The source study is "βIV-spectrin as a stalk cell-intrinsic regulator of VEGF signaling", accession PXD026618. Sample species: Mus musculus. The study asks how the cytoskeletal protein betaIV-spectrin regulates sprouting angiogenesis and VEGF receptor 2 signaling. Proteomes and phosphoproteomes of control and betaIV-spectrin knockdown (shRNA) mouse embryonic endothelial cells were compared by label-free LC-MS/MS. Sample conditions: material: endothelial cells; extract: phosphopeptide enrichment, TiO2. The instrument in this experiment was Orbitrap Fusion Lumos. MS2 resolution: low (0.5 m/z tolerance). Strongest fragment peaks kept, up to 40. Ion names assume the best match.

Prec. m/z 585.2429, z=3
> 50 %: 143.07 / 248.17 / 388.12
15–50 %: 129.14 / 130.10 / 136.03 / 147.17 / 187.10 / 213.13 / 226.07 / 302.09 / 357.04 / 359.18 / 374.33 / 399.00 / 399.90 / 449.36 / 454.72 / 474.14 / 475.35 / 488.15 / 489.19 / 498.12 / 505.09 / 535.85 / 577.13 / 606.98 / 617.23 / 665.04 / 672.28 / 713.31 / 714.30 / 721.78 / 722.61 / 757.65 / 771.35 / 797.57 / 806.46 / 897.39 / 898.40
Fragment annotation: 143.07 (b2) | 248.17 (y2) | 474.14 (y4) | 606.98 (y11-H3PO4(2+)) | 672.28 (y6-H3PO4) | 147.17 (y1) | 129.14 (y1-H2O) | 898.40 (y7) | 302.09 (y5(2+)) | 449.36 (y8-H3PO4(2+)) | 498.12 (y8(2+)) | 721.78 (y13-H3PO4(2+)) | 806.46 (y14(2+)) | 713.31 (y12(2+)) | 359.18 (y3-H2O) | 797.57 (y14-H2O(2+))
Proposed peptide: AAADDGEEPKS(+79.97)EPETK
Confidence: 99%
Mods: phosphorylation on S11 | Formula: C68H109N18O34P | Monoisotopic mass: 1752.7091 Da | Mass error: -1.3 ppm | Protein match: DNA repair nuclease/redox regulator APEX1 (Apex1, P28352) | Precursor neutral mass: 1752.707 Da | Stretches of unproven order: A3-D4, D5-E8, K10-S11, P13-E14